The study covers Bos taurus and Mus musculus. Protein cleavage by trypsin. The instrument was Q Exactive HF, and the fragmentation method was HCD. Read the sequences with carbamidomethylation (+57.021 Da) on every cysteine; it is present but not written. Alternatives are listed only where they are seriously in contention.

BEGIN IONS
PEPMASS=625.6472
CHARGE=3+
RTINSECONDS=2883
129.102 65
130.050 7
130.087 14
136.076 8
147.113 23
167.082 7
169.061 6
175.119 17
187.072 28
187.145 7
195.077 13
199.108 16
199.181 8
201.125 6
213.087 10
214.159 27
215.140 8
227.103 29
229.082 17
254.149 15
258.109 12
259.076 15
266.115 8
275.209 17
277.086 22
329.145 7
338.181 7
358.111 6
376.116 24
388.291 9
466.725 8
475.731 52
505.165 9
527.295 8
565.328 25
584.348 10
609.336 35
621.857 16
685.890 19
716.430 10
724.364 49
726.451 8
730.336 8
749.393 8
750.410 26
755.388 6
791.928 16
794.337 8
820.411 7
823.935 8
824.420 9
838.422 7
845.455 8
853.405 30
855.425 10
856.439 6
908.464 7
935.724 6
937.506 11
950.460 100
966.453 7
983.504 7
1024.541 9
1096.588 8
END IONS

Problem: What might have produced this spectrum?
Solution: {"(ac)-GEM(ox)EQLRQEAEQLKK": 0.99}

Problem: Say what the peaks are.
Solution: 147.11 -> y1, 275.21 -> y2, 388.29 -> y3, 716.43 -> y6, 565.33 -> y9 2+, 621.86 -> y10 2+, 685.89 -> y11 2+, 750.41 -> y12 2+, 823.94 -> y13 2+, 229.08 -> b2, 376.12 -> b3, 505.17 -> b4, 129.10 -> y1-H2O, 130.09 -> y1-NH3, 791.93 -> y13-CH4SO 2+, 358.11 -> b3-H2O, 329.15 -> int QEA, 527.30 -> int EQLR

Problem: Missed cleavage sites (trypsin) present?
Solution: 2, after R7 and K14.

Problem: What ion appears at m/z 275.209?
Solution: The ion observed at m/z 275.209 is y2. It represents the last 2 residues (KK), charge 1+.

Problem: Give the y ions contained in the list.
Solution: y1, y2, y3, y6, y9, y10, y11, y12 and y13.